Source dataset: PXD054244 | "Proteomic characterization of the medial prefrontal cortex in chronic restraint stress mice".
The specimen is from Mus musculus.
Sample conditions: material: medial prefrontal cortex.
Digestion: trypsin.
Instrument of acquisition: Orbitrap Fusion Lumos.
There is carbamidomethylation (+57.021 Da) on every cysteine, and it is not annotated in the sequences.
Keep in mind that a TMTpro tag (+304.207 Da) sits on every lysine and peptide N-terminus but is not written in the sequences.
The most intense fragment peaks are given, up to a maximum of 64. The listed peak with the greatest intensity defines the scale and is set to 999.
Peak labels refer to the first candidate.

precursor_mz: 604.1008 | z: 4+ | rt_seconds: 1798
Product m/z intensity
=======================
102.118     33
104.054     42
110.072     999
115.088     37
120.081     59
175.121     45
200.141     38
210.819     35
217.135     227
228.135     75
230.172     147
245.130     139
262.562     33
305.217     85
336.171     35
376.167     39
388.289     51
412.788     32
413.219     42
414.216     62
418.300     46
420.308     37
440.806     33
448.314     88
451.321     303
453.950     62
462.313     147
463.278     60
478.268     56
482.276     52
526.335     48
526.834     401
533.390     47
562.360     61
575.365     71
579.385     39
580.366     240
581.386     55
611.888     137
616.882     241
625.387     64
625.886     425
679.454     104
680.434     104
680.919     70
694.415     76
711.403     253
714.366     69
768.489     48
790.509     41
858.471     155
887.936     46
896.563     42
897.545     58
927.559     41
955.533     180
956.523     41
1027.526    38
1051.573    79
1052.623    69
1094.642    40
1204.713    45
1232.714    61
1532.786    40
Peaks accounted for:
- 104.054: imm. M
- 110.072: imm. H
- 120.081: imm. F
- 217.135: internal-PF-CO
- 245.130: internal-PF
- 305.217: cleaved tag
- 376.167: internal-PFM
- 451.321: y1
- 462.313: b3++
- 463.278: b7+++
- 478.268: y5++
- 526.834: b4++
- 562.360: y2-H2O
- 575.365: b5++
- 580.366: y2
- 616.882: b6-H2O++
- 625.886: b6++
- 694.415: b7++
- 711.403: y3
- 858.471: y4
- 955.533: y5
Ranking:
  KSVEPTHAPFMEK - 0.99
Modified residues: only the fixed ones
Calculated mass: 2412.3657 Da
Precursor mass error: +3.5 ppm
Species: Mus musculus
Measured neutral mass: 2412.374 Da
Residues whose order the peaks leave open: K1-V3